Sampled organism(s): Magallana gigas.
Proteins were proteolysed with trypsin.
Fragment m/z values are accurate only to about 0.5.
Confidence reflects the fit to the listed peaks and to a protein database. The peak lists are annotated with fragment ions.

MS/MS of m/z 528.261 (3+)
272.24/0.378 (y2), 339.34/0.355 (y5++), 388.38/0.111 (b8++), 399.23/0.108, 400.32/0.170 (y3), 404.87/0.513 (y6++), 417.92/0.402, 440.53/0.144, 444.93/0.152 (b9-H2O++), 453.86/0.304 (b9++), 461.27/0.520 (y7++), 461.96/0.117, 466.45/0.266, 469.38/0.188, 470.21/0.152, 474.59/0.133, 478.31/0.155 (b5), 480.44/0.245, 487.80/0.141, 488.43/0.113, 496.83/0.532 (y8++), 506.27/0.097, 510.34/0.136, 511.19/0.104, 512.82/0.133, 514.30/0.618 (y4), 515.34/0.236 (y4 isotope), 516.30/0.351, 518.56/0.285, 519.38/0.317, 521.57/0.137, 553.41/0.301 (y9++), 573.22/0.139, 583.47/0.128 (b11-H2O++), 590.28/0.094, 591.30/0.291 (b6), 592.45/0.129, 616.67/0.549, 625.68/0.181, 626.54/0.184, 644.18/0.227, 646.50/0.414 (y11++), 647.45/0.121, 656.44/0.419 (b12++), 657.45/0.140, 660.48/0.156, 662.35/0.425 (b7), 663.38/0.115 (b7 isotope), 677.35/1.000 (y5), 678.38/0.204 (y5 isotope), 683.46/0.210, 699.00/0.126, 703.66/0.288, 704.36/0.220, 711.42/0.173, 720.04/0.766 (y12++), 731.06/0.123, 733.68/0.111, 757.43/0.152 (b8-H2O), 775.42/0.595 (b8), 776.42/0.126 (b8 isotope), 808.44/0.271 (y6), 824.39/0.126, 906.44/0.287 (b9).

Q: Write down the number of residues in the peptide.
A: 14 residues.

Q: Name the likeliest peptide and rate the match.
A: GSFGELALMYNQPR (99%)

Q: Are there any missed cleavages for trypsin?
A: None present.

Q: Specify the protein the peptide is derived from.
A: cAMP-dependent protein kinase type II regulatory subunit (CGI_10014742, K1R158), residues 214 to 227 (not unique: other genes encoding it, 3).

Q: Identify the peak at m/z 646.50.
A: Peak m/z 646.50 -> y11++: the last 11 residues (GELALMYNQPR), charge 2+.

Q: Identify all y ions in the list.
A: y2, y3, y4, y5, y6, y7, y8, y9, y11 and y12.